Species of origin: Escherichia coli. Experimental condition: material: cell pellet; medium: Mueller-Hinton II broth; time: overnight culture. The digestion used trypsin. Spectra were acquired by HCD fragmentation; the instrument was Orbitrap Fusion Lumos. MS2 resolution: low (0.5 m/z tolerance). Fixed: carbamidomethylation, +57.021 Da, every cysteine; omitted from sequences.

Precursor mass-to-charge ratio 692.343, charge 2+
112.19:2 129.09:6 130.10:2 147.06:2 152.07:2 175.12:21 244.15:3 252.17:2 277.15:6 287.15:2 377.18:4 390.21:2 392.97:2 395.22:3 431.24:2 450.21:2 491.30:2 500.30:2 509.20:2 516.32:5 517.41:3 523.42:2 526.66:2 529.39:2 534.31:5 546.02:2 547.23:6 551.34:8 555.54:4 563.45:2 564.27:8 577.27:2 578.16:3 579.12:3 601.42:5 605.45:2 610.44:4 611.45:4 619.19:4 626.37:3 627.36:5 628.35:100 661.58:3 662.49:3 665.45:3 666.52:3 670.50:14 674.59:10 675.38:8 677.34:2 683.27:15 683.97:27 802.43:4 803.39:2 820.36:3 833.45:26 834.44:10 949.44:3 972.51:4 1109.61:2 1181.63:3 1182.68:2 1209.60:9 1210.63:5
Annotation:
175.12,y1
564.27,y4
665.45,y5
833.45,y7
395.22,b3
551.34,b4
820.36,b7
1209.60,b10
287.15,y2-NH3
450.21,y3-NH3
547.23,y4-NH3
972.51,y8-NH3
1109.61,y9-NH3
377.18,b3-H2O
534.31,b4-NH3
802.43,b7-H2O
1181.63,a10
683.27,p-H2O(2+)
834.44,y7 M+1
1210.63,b10 M+1
Peptide matches:
  EQHRPATPYER (confidence 99%)
Mods: none
Chemical formula: C59H90N20O19
Calculated monoisotopic mass: 1382.6691 Da
Bonds covered: 5 of 10
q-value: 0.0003
Source protein: Nitrite reductase (NADH) large subunit (nirB, P08201)
Location: 827-837
Species: Escherichia coli